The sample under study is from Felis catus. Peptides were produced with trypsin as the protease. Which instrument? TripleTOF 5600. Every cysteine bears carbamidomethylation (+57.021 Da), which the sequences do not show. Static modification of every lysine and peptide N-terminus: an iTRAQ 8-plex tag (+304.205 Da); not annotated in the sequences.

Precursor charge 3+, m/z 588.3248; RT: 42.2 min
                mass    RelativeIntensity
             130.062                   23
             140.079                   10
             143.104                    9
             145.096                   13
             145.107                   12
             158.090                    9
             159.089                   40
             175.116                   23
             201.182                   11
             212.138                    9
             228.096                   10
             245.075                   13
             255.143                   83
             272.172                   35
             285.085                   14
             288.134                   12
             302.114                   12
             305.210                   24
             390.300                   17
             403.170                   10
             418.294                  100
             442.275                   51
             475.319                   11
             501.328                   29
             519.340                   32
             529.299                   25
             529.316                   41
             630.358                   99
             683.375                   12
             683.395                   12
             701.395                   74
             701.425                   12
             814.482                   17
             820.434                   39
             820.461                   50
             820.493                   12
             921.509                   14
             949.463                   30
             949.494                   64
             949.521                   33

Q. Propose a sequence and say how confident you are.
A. ITWDELATSGLPR, probability 99%

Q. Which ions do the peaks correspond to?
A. 158.090 = y1-NH3+, 159.089 = immonium W, 175.116 = y1+, 245.075 = int(DE), 255.143 = y2-NH3+, 272.172 = y2+, 288.134 = int(TW), 302.114 = int(WD), 390.300 = a1+, 418.294 = b1+, 442.275 = y4+, 501.328 = b2-H2O+, 519.340 = b2+, 529.316 = y5+, 630.358 = y6+, 683.375 = y7-H2O+, 701.395 = y7+, 814.482 = y8+, 820.461 = b4+, 949.494 = b5+

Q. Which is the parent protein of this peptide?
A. Short chain dehydrogenase/reductase family 39U member 1 (SDR39U1, A0ABI7Y8B1), residues 39 to 51.

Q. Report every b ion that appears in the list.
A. b1, b2, b4 and b5.

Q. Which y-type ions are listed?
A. y1, y2, y4, y5, y6, y7 and y8.